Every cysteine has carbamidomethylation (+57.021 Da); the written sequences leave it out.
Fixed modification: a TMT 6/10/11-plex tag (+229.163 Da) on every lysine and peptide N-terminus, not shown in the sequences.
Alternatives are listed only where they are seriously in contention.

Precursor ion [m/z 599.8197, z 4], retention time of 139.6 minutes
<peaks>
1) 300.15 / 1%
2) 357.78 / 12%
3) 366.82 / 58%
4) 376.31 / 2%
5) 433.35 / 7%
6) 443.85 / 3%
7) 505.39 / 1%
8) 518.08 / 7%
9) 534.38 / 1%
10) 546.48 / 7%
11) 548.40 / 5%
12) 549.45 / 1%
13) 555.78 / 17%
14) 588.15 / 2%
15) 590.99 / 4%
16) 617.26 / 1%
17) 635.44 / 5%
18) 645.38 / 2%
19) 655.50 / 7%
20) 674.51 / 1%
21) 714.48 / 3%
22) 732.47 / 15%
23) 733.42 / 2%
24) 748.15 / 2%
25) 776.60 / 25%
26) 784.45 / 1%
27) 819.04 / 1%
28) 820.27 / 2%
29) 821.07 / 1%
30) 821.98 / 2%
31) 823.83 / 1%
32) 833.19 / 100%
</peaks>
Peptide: QFHFHGWPEVGIPSDGK, probability 99%
Error: +0.7 ppm | Share of listed intensity explained: 84% | Residues whose order the peaks leave open: Q1-G11, G16-K17
Ions assigned:
<peaks>
1) 300.15 / 1% = ?
2) 357.78 / 12% = y5-H2O++
3) 366.82 / 58% = y5++
4) 376.31 / 2% = ?
5) 433.35 / 7% = y2
6) 443.85 / 3% = ?
7) 505.39 / 1% = ?
8) 518.08 / 7% = ?
9) 534.38 / 1% = ?
10) 546.48 / 7% = ?
11) 548.40 / 5% = y3
12) 549.45 / 1% = y3 isotope
13) 555.78 / 17% = b12+++
14) 588.15 / 2% = ?
15) 590.99 / 4% = ?
16) 617.26 / 1% = ?
17) 635.44 / 5% = y4
18) 645.38 / 2% = ?
19) 655.50 / 7% = ?
20) 674.51 / 1% = ?
21) 714.48 / 3% = y5-H2O
22) 732.47 / 15% = y5
23) 733.42 / 2% = y5 isotope
24) 748.15 / 2% = ?
25) 776.60 / 25% = b11++
26) 784.45 / 1% = ?
27) 819.04 / 1% = ?
28) 820.27 / 2% = ?
29) 821.07 / 1% = ?
30) 821.98 / 2% = ?
31) 823.83 / 1% = ?
32) 833.19 / 100% = b12++
</peaks>

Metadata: The material is from Homo sapiens. Sample details: run type: fraction series; strain: Jurkat; material: cells; health: T-cell acute lymphoblastic leukemia cell line; time: 4 hours; tmt channels: vehicle (DMSO) x3, ALV1 1 µM, ALV2 1 µM; fraction: 14. Digestion protease: trypsin. The fragmentation method was CID, and the measurements were made on Orbitrap Fusion Lumos. Low-resolution MS/MS; allow 0.5 m/z on fragment masses.